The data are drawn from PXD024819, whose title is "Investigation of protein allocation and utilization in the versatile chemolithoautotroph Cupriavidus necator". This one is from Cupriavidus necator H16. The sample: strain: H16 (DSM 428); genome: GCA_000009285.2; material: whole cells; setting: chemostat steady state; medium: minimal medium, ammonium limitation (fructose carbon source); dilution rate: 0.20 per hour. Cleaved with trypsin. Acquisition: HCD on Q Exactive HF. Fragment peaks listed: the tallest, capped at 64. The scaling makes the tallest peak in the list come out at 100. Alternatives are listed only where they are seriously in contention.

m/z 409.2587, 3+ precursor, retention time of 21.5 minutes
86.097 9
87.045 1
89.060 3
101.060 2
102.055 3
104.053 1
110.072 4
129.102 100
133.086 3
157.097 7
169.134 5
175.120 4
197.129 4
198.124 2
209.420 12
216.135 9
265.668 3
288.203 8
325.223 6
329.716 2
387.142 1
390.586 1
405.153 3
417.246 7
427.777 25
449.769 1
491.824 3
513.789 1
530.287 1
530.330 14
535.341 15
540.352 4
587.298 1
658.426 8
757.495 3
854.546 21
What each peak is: y1 at 175.12 | y2 at 288.20 | y3 at 417.25 | y4 at 530.33 | y4^2 at 265.67 | y5 at 658.43 | y5^2 at 329.72 | y6 at 757.50 | y7 at 854.55 | y7^2 at 427.78 | y8^2 at 491.82 | y9^2 at 535.34 | b2 at 157.10 | a2 at 129.10 | a3 at 216.14 | PV-28 internal at 169.13 | PV internal at 197.13 | KPV internal at 325.22 | imm L/I at 86.10 | imm E at 102.06
Putative peptide: GVSKPVKLEIR
How sure: 99%
PTMs: none; Molecular formula: C55H100N16O15; Calculated mass: 1224.7554 Da; Bond coverage: 9 of 10; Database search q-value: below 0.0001; Protein: Polyisoprenoid-binding protein (H16_A3121, Q0K725); Protein positions: 132-142; Order not shown by the fragments: G1-V2